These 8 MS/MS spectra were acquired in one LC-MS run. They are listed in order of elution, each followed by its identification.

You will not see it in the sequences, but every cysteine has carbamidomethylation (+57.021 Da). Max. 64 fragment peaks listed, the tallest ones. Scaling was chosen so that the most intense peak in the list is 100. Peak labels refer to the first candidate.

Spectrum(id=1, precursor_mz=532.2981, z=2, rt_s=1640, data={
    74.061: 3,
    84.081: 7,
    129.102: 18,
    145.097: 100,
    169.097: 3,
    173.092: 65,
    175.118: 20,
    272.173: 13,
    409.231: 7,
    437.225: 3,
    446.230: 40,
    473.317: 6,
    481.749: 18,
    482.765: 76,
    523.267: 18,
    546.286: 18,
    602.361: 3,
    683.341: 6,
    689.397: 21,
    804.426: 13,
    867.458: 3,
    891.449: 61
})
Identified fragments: y8²⁺ (482.765), y1 (175.118), y4 (546.286), y2 (272.173), y3 (409.231), y5 (683.341), y7 (867.458)
Likeliest peptide: VPALHHHPR
Confidence: 0.99
Lower-ranked matches: -
Formula: C48H74N18O10
Precursor error: -1.8 ppm
From protein: Esterase (PP_4916, Q88DB1)

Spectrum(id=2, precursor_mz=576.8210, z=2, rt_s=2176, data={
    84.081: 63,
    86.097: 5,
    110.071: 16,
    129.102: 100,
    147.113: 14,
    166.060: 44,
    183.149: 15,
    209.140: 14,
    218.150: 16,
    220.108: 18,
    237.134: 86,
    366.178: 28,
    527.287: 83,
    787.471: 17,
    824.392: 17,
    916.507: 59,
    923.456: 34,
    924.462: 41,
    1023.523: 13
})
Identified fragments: y1-H2O (129.102), b2 (237.134), y9²⁺ (527.287), imm(K-NH3) (84.081), y8 (916.507), b3 (366.178), y7 (787.471), y2 (218.150), imm(H) (110.071), a2 (209.140), y1 (147.113), imm(L/I) (86.097)
Likeliest peptide: VHEVQQTIAK
Confidence: 0.99
Lower-ranked matches: -
Formula: C50H85N15O16
Precursor error: -2.1 ppm
From protein: Chaperone SurA (surA, Q88QT4)

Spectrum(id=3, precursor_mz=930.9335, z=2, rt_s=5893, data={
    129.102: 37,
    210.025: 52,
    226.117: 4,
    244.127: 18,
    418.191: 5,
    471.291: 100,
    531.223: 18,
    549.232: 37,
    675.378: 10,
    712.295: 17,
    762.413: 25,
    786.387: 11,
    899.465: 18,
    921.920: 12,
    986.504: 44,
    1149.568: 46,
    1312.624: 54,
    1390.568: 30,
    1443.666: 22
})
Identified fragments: y5 (471.291), y12 (1312.624), y11 (1149.568), y10 (986.504), y1-H2O (129.102), b5 (549.232), b12 (1390.568), y8 (762.413), y13 (1443.666), y9 (899.465), int(DK) (244.127), b5-H2O (531.223), b6 (712.295), precursor-H2O²⁺ (921.920), y14²⁺ (786.387), y7 (675.378), b4 (418.191)
Likeliest peptide: SSDKMYYSHSGFPGGIK
Confidence: 0.99
Lower-ranked matches: -
Formula: C83H121N21O26S
Precursor error: +0.7 ppm
From protein: Large ribosomal subunit protein uL13 (rplM, Q88N97)

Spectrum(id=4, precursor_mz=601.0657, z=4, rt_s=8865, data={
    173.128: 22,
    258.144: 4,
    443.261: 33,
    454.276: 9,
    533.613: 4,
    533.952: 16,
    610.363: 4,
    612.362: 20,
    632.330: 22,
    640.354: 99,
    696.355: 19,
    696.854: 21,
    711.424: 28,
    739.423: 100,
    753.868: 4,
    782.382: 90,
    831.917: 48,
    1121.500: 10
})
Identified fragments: b6 (739.423), b5 (640.354), y14²⁺ (782.382), y15²⁺ (831.917), y4 (443.261), a6 (711.424), y11²⁺ (632.330), y12²⁺ isotope (696.854), a5 (612.362), y12²⁺ (696.355), b4 (454.276), y13²⁺ (753.868), y2-NH3 (258.144)
Likeliest peptide: RPLSWVVGDQGIYRAEMPAQK
Confidence: 0.90
Lower-ranked matches: -
Formula: C107H169N31O30S
Precursor error: -1.5 ppm
From protein: NADH-quinone oxidoreductase subunit B (nuoB, Q88FH6)

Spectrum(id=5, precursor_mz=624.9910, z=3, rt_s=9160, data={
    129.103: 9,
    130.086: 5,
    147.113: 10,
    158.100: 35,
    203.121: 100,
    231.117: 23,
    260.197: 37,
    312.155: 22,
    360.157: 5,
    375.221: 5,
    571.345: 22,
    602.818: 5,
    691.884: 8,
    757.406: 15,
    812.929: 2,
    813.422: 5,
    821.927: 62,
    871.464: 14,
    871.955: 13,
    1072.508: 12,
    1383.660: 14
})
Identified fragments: a2 (203.121), y14²⁺ (821.927), y2 (260.197), b2 (231.117), int(PVD) (312.155), y5 (571.345), y13²⁺ (757.406), y15²⁺ (871.464), y1 (147.113), y1-H2O (129.103), y12²⁺ (691.884), y14-NH3²⁺ (813.422), y3 (375.221), y1-NH3 (130.086), b3 (360.157), y14-H2O²⁺ (812.929)
Likeliest peptide: MVEMLNRGEELPVDLK
Confidence: 0.99
Lower-ranked matches: -
Formula: C80H137N21O26S2
Precursor error: +1.4 ppm
From protein: Fumarate hydratase class I (PP_0897, Q88PF3)

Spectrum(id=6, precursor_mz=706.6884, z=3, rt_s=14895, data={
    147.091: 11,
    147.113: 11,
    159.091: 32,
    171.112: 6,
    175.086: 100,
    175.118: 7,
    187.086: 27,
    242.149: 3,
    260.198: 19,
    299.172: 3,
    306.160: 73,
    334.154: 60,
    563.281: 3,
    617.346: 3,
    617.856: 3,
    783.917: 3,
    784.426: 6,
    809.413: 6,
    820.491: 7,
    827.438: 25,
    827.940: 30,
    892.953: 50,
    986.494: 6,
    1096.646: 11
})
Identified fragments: a2 (306.160), b2 (334.154), y15²⁺ (892.953), imm(W) (159.091), y14²⁺ isotope (827.940), y14²⁺ (827.438), y2 (260.198), y9 (1096.646), y1 (147.113), y7 (820.491), b16²⁺ (986.494), y10²⁺ (617.346), y13²⁺ (783.917)
Likeliest peptide: FWMSFGEHYINVFTVLK
Confidence: 0.99
Lower-ranked matches: -
Formula: C104H144N22O24S
Precursor error: -0.5 ppm
From protein: Saccharopine dehydrogenase (PP_2928, Q88IS1)

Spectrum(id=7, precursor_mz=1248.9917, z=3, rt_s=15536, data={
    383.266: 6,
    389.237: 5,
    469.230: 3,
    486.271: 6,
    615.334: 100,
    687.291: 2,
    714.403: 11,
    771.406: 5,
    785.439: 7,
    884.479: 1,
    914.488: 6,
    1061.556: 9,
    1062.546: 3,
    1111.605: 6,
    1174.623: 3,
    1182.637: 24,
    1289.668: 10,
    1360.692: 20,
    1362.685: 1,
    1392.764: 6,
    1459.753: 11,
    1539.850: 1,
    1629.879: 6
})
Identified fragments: y5 (615.334), b11 (1182.637), y12 (1360.692), y6 (714.403), y13 (1459.753), y11 (1289.668), y9 (1061.556), y7 (785.439), y15 (1629.879), b4 (383.266), y8 (914.488), b13 (1392.764), b10 (1111.605), int(PIFQ) (486.271), y3 (389.237), int(PELE) (469.230), y10 (1174.623), b14 (1539.850)
Likeliest peptide: VIVAINKDEEAPIFQVADYGLVADLFEAVPELEK
Confidence: 0.90
Lower-ranked matches: -
Formula: C173H270N38O54
Precursor error: -0.5 ppm
From protein: Electron transfer flavoprotein subunit alpha (etfA, Q88F97)

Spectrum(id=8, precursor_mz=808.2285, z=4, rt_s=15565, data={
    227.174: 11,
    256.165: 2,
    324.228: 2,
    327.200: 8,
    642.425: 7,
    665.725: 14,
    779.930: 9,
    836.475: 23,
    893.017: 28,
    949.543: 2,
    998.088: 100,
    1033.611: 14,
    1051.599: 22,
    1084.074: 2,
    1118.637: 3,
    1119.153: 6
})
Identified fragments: y16²⁺ (998.088), y14²⁺ (893.017), y13²⁺ (836.475), b10 (1051.599), y16³⁺ (665.725), y17²⁺ (1033.611), b2 (227.174), y12²⁺ (779.930), int(PII) (324.228)
Likeliest peptide: LLLLDEPSLGLAPIIIQQIFDIIEQLRR
Confidence: 0.90
Lower-ranked matches: -
Formula: C150H253N37O41
Precursor error: -0.0 ppm
From protein: High-affinity branched-chain amino acid transport ATP-binding protein (livF-I, Q88NR8)

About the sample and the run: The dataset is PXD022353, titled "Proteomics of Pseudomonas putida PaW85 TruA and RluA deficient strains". organism=Pseudomonas putida KT2440. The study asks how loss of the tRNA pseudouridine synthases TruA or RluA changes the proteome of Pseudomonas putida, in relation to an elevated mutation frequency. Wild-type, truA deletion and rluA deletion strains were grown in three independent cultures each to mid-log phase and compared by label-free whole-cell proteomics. Recorded for this sample: strain: PaW85 (KT2440 isogenic); material: whole cells; genotype: rluA deletion; medium: M9 glucose + casamino acids; time: mid-log phase. Proteins were proteolysed with trypsin. The instrument in this experiment was LTQ Orbitrap XL.